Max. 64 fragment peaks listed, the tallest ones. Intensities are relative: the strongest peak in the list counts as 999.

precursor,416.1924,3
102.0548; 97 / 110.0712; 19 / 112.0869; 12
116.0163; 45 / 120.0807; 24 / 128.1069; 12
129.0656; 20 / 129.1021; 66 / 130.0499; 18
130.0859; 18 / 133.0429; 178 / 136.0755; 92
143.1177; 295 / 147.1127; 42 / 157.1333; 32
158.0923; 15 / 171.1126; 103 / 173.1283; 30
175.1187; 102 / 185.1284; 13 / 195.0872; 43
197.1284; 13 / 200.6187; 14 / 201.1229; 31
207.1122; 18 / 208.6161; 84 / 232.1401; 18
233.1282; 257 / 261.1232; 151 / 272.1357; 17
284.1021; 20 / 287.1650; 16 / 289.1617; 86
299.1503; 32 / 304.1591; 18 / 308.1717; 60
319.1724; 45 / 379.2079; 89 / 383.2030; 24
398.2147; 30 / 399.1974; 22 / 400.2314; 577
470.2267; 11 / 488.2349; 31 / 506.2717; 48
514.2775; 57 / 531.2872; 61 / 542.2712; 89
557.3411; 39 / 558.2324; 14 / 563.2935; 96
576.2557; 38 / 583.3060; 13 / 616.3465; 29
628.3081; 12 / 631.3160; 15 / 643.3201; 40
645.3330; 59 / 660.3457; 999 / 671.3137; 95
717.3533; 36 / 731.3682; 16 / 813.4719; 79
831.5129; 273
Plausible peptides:
1) GHLAYEC(+57.02)PSGR 0.99
PTMs: carbamidomethylation on C7
Chemical formula: C52H79N17O17S
Monoisotopic mass: 1245.5561 Da
Explained intensity: 24%
Bonds covered: 9 of 10
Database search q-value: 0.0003
Neutral mass: 1245.555 Da
Residues the ladder does not order: G1-H2
Identified fragments: 102.0548 -> imm. E; 110.0712 -> imm. H; 112.0869 -> imm. R-NH3; 133.0429 -> imm. C(cam); 136.0755 -> imm. Y; 158.0923 -> y(1)-NH3; 175.1187 -> y(1); 195.0872 -> b(2); 208.6161 -> y(4)(2+); 232.1401 -> y(2); 308.1717 -> b(3); 319.1724 -> y(3); 379.2079 -> b(4); 398.2147 -> y(4)-H2O; 399.1974 -> y(4)-NH3; 514.2775 -> a(5); 542.2712 -> b(5); 576.2557 -> y(5); 643.3201 -> a(6); 671.3137 -> b(6)

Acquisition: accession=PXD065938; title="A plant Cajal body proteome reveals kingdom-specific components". Sample source (organism): Nicotiana benthamiana. Sample details: material: leaf nuclear fractions and isolated Cajal bodies; extract: fluorescence-activated sorted nuclei and particles, crosslink reversed; method: label-free, Orbitrap Exploris 480, top20 HCD; pooled peak list. Digestion was done with trypsin. Fragments with a clear isotope pattern were recalculated as singly charged ions.